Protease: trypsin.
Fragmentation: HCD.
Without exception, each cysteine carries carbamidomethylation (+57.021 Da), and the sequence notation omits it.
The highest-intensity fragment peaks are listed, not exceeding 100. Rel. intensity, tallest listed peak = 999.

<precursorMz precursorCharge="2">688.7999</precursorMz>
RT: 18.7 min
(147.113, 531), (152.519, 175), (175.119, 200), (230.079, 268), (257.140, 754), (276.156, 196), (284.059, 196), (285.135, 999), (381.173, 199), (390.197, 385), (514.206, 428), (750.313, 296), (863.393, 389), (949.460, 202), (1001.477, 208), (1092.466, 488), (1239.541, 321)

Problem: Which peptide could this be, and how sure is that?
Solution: HFNDINMDNEK
Certainty: firm

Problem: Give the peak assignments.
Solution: 147.113 (y1); 230.079 (int ND); 257.140 (a2); 276.156 (y2); 285.135 (b2); 381.173 (b3-H2O); 390.197 (y3); 514.206 (b4); 750.313 (y6); 863.393 (y7); 1092.466 (y9); 1239.541 (y10)

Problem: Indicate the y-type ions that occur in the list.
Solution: y1, y2, y3, y6, y7, y9 and y10.

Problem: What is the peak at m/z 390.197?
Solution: m/z 390.197 is identified as y3, representing the last 3 residues (NEK), charge 1+.

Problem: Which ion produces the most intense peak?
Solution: Peak at m/z 285.135, assigned b2: the first 2 residues (HF), charge 1+.

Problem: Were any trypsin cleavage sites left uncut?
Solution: No, none.